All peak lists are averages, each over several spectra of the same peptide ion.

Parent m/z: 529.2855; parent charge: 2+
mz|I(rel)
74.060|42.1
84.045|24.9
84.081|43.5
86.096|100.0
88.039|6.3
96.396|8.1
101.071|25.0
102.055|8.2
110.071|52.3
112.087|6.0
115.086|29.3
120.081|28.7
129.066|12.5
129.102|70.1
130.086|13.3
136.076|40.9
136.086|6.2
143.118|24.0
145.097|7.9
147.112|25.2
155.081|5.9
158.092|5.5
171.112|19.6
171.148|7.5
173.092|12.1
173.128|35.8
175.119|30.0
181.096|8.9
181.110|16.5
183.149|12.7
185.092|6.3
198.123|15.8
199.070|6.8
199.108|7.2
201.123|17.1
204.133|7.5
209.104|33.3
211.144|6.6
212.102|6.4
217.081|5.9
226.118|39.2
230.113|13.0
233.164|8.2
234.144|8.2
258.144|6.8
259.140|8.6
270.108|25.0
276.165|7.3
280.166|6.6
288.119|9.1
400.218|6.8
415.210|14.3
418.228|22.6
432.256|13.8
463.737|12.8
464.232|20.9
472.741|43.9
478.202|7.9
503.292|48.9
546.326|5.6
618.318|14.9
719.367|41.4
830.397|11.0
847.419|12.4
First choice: IPQTDAGVTR
Match confidence: near certain
Other contenders: -
Mods: none
Theoretical neutral mass: 1056.5564 Da
Backbone bonds with an ion: 8 of 9
Residues whose order the peaks leave open: G7-V8
Fragment ions: 175.119 (y1) | 276.165 (y2) | 432.256 (y4) | 503.292 (y5) | 618.318 (y6) | 719.367 (y7) | 847.419 (y8) | 472.741 (y9(2+)) | 211.144 (b2) | 158.092 (y1-NH3) | 259.140 (y2-NH3) | 830.397 (y8-NH3) | 415.210 (y8-H2O(2+)) | 463.737 (y9-H2O(2+)) | 464.232 (y9-NH3(2+)) | 183.149 (a2) | 258.144 (internal GVT) | 270.108 (internal TDA-H2O) | 288.119 (internal TDA) | 74.060 (T immonium) | 84.045 (Q-NH3 immonium) | 86.096 (L/I immonium) | 88.039 (D immonium) | 101.071 (Q immonium) | 112.087 (R-NH3 immonium)

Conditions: The sample was taken from Escherichia coli. The fragmentation method was HCD.